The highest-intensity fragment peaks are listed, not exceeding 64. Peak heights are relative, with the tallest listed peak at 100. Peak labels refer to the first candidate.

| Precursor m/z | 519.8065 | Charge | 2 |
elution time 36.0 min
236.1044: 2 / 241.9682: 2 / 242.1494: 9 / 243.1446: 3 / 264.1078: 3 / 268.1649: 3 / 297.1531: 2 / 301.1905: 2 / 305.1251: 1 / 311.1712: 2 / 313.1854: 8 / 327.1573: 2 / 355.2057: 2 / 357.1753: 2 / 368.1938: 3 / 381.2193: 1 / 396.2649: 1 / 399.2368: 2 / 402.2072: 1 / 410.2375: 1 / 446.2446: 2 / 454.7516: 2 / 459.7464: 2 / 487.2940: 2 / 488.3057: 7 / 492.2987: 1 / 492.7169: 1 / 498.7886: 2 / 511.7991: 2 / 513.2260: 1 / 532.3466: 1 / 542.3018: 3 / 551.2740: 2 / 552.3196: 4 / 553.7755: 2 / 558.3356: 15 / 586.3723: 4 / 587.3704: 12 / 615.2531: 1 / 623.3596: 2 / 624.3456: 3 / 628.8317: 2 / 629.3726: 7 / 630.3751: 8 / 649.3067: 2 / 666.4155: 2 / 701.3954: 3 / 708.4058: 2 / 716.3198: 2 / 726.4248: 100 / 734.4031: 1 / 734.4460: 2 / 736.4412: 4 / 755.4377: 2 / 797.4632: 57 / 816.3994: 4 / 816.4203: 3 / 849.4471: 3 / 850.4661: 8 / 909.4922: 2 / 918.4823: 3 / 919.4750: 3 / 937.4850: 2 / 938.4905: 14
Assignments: y4 487.2940, y5 558.3356, y6 629.3726, y7 726.4248, y8 797.4632, y8^2 399.2368, b2 242.1494, b3 313.1854, b4 410.2375, b6 552.3196, y7-NH3^2 355.2057, y9-NH3^2 454.7516, int QAP 297.1531, int APAA 311.1712, int QAPA 368.1938
Possible peptides:
- LQAPAAQLAR - 0.99
Mass error: +0.3 ppm
Matched intensity: 60%
Bonds covered: 5 of 9
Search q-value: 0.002
From protein: Large ribosomal subunit protein uL10 (rplJ, B8GZW1)
Cleavage: one end was not made by the enzyme
Order taken from the database: L1-Q2, Q7-R10

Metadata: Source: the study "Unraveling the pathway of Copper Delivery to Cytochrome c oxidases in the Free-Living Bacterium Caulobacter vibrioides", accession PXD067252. The analysed material came from Caulobacter vibrioides NA1000. The study examines how Caulobacter vibrioides delivers copper to its aa3-type and cbb3-type cytochrome c oxidases, including the roles of the FixI ATPase, the PccA chaperone, CtaG and the outer membrane receptor TccA. Label-free proteomics compared whole-cell proteomes of wild type and Cu-trafficking or oxidase mutants, and of cells grown aerobically or microaerobically in PYE medium. Experimental condition: strain: NA1000; material: whole cells. Proteins were proteolysed with trypsin. Instrument: timsTOF Pro.